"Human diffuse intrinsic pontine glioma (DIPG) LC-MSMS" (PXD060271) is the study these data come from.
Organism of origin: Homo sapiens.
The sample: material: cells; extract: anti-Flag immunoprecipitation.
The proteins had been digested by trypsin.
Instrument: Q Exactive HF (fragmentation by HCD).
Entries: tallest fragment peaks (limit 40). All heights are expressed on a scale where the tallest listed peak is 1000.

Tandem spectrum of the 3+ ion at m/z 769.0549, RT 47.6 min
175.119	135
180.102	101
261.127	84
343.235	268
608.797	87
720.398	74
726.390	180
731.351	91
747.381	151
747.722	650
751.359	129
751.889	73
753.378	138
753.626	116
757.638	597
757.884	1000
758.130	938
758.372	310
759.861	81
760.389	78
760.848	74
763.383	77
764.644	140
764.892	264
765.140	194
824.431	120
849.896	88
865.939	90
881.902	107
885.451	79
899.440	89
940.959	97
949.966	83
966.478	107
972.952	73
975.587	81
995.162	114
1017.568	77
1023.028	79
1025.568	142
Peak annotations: b2 261.127; y3 343.235; y13-NH3^2+ 747.381; parent-CH4SO^3+ 747.722; parent-NH3^3+ 763.383; y14^2+ 824.431; b14^2+ 881.902; y16^2+ 966.478; b16-H2O^2+ 972.952; y17^2+ 1023.028; y9 1025.568
Peptide matches:
1. LM[+15.9949]LHM[+15.9949]HVDRDPQEQVTPVK	90%
Modified residues: oxidation on M2 and oxidation on M5
Formula: C98H161N29O31S2
Precursor error: +3.2 ppm
Intensity explained: 25%
Bonds covered: 6 of 18
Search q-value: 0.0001
Protein match: Inositol 1,4,5-trisphosphate-gated calcium channel ITPR1 (ITPR1, Q14643)
Position in protein: 785-803
Order taken from the database: L1-M2, H4-M5, H6-D10, P11-Q14, V15-T16, P17-K19